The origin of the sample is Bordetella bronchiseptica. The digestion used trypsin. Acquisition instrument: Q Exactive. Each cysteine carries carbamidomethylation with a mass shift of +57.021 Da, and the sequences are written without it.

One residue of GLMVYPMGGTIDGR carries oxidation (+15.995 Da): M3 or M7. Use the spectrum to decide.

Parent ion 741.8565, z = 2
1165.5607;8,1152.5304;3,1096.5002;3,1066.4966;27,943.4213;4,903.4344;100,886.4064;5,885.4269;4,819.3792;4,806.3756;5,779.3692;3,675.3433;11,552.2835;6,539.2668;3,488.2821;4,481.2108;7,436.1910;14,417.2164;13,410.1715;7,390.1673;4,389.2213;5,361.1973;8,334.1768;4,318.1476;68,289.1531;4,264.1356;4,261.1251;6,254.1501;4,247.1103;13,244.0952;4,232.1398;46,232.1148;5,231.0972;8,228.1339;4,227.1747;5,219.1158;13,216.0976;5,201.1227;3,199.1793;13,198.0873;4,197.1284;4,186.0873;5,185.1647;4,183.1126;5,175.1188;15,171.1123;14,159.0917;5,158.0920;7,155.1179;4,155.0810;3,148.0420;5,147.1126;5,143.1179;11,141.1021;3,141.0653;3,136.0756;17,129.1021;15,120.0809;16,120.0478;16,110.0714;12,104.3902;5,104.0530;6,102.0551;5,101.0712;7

The modification lies on M3, hence GLM[+15.9949]VYPMGGTIDGR. Judged by b3 at 318.1476, y9 at 903.4344 and y10 at 1066.4966, the fit is to M3 and not to M7.

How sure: almost certain, 99%
Marked peaks: 175.1188 y1; 232.1398 y2; 675.3433 y7; 806.3756 y8; 903.4344 y9; 1066.4966 y10; 1165.5607 y11; 171.1123 b2; 318.1476 b3; 417.2164 b4; 158.0920 y1-17; 885.4269 y9-18; 886.4064 y9-17; 254.1501 b3-64; 143.1179 a2; 389.2213 a4; 198.0873 internal-GGT-18; 216.0976 internal-GGT; 219.1158 internal-M[+15.9949]V-28; 247.1103 internal-M[+15.9949]V; 261.1251 internal-LM[+15.9949]; 410.1715 internal-M[+15.9949]VY; 104.0530 Imm-M; 136.0756 Imm-Y